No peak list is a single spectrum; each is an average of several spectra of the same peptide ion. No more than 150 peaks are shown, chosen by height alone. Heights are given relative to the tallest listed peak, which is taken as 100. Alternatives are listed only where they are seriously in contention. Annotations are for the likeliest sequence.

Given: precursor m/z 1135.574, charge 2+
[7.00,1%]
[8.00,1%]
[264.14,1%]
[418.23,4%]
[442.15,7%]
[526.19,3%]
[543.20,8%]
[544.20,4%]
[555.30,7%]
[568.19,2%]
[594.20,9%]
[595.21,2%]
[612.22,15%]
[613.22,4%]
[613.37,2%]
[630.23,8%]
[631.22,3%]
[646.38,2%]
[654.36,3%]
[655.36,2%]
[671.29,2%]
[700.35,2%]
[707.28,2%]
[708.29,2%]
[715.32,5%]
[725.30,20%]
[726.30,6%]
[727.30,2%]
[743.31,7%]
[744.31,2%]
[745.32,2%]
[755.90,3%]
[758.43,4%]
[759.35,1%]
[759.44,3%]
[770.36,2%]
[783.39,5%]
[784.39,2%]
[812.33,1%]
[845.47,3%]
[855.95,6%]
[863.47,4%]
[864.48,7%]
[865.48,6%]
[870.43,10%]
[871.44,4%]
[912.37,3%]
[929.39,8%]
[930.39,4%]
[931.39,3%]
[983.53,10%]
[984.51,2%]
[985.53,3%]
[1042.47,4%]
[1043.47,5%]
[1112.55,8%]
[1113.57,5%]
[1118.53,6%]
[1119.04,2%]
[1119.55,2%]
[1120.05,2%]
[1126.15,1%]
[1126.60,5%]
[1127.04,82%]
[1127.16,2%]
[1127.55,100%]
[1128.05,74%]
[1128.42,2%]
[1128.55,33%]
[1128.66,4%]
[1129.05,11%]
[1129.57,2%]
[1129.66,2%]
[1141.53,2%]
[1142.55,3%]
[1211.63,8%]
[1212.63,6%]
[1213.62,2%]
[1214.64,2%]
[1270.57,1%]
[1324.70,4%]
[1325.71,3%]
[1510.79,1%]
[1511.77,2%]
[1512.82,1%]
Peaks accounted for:
1127.55: precursor-NH3++ isotope
1127.04: precursor-NH3++
1128.05: precursor-NH3++ 2nd isotope
1128.55: precursor-NH3++ 3rd isotope
983.53: y_9
870.43: y_8
929.39: b_8-NH3
630.23: b_6-NH3
543.20: b_5-NH3
1112.55: y_10
1211.63: y_11
442.15: b_4-NH3
555.30: y_5
743.31: b_7-NH3
855.95: y_15++
1212.63: y_11 isotope
783.39: y_7
1113.57: y_10 isotope
1043.47: b_9-NH3 isotope
871.44: y_8 isotope
930.39: b_8-NH3 isotope
1324.70: y_12
544.20: b_5-NH3 isotope
418.23: y_4
1042.47: b_9-NH3
654.36: y_6
1325.71: y_12 isotope
931.39: b_8-NH3 2nd isotope
631.22: b_6-NH3 isotope
755.90: y_13++
1142.55: b_10-NH3 isotope
744.31: b_7-NH3 isotope
655.36: y_6 isotope
1214.64: y_11 3rd isotope
784.39: y_7 isotope
1141.53: b_10-NH3
1213.62: y_11 2nd isotope
1270.57: b_11-NH3
1510.79: y_13
Putative IDs: {"QSNETSIWIVELSEVHAATR": "secure"}
Modifications: none | Molecular formula: C98H156N28O34 | Share of listed intensity explained: 73%

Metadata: The sample was taken from Zea mays. How were the ions fragmented? By CID.